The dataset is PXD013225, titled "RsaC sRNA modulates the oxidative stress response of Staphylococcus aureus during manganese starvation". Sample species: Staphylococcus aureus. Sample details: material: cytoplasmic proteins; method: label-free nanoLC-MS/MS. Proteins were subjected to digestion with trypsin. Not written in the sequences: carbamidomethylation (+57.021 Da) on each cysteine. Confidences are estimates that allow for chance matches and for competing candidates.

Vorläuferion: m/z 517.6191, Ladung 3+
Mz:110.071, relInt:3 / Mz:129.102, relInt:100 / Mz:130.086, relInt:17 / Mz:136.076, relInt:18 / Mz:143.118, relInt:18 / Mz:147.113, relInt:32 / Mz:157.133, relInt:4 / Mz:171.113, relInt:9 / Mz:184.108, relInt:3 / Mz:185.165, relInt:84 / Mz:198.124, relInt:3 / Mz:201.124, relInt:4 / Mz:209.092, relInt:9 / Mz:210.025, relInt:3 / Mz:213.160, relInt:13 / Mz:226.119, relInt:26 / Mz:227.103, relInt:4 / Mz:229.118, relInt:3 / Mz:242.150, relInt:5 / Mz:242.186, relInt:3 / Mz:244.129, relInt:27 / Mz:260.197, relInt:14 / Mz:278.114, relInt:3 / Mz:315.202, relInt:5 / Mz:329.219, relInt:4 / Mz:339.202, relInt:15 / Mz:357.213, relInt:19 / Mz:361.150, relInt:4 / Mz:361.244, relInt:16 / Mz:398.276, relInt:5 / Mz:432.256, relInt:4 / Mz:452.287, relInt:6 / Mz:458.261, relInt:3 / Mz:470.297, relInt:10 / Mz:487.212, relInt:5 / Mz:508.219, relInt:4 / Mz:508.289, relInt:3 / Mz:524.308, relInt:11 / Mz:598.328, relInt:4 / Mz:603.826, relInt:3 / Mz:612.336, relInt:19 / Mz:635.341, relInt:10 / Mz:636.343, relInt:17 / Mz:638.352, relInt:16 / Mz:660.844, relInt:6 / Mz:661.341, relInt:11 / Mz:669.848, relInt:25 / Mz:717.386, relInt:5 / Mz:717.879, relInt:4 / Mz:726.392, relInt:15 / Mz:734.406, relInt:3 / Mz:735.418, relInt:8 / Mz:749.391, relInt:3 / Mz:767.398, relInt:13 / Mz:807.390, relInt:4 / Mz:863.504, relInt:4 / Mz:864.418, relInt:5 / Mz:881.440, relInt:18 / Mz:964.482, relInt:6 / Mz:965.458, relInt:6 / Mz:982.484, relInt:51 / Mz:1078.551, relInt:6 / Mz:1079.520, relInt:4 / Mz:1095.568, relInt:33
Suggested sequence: VIDKLTNENYTIK
Assignment confidence: confident, 99%
Modified residues: none
Chemical formula: C69H115N17O23
Share of listed intensity explained: 76%
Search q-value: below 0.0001
Source protein: Aerobic glycerol-3-phosphate dehydrogenase (glpD, Q99UH2)
Protein's organism: Staphylococcus aureus
Observed mass: 1549.835 Da
Order taken from the database: none
Ion assignments:
y1+: 147.113
y2+: 260.197
y3+: 361.244
y4+: 524.308
y5+: 638.352
y6+: 767.398
y7+: 881.440
y8+: 982.484
y9+: 1095.568
y10++: 612.336
y11++: 669.848
y12++: 726.392
b2+: 213.160
y1-H2O+: 129.102
y1-NH3+: 130.086
y2-H2O+: 242.186
y7-NH3+: 864.418
y8-H2O+: 964.482
y8-NH3+: 965.458
y9-NH3+: 1078.551
y10-NH3++: 603.826
y11-H2O++: 660.844
y11-NH3++: 661.341
y12-H2O++: 717.386
y12-NH3++: 717.879
a2+: 185.165
int. ID-CO: 201.124
int. ID: 229.118
int. DK: 244.129
int. NY: 278.114
int. IDK: 357.213
int. DKLT: 458.261
int. IDKL: 470.297
immonium Y: 136.076